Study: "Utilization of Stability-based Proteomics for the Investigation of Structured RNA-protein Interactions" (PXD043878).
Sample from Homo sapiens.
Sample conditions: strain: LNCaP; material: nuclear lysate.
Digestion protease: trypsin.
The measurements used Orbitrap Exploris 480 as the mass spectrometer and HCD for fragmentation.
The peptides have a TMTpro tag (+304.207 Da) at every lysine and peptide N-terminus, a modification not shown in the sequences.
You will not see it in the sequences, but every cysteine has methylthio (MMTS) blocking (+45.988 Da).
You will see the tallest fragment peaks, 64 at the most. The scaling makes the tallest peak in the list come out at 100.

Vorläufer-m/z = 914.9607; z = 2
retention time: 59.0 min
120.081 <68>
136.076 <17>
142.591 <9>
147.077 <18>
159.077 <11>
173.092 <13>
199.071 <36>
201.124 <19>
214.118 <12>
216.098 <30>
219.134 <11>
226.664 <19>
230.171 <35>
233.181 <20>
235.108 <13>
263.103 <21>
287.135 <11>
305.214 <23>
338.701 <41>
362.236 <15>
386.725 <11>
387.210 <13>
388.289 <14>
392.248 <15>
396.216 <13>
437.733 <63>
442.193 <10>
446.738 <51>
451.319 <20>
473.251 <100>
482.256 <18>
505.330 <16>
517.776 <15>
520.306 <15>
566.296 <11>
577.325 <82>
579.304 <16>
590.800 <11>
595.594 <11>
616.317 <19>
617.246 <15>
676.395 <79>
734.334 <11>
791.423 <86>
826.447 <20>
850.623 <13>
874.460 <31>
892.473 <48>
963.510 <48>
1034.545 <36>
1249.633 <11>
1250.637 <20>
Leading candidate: GTGGVDTAATGGVFDIS
Match confidence: confident
Mods: only the fixed ones
Monoisotopic mass: 1827.9175 Da
Mass error: -5.8 ppm
Matched intensity: 45%
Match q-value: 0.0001
Protein: Creatine kinase U-type, mitochondrial (CKMT1A, P12532)
Location: 354-370
Taxon: Homo sapiens
Observed mass: 1827.907 Da
Peptide ends: one end was not made by the enzyme
Residues the ladder does not order: T2-G3, T10-G12, V13-D15, I16-S17
Assignments: {"y2 +IS": 219.134, "b1 +G": 362.236, "b3 +TG": 520.306, "b4 +G": 577.325, "b5 +V": 676.395, "b6 +D": 791.423, "b7 +T": 892.473, "b8 +A": 963.510, "b9 +A": 1034.545, "b12 +TGG": 1249.633, "y2-H2O": 201.124, "b7-H2O": 874.460, "int GGV": 214.118, "int TGG": 216.098, "int ATGG": 287.135, "Imm-F": 120.081, "tag ion": 305.214}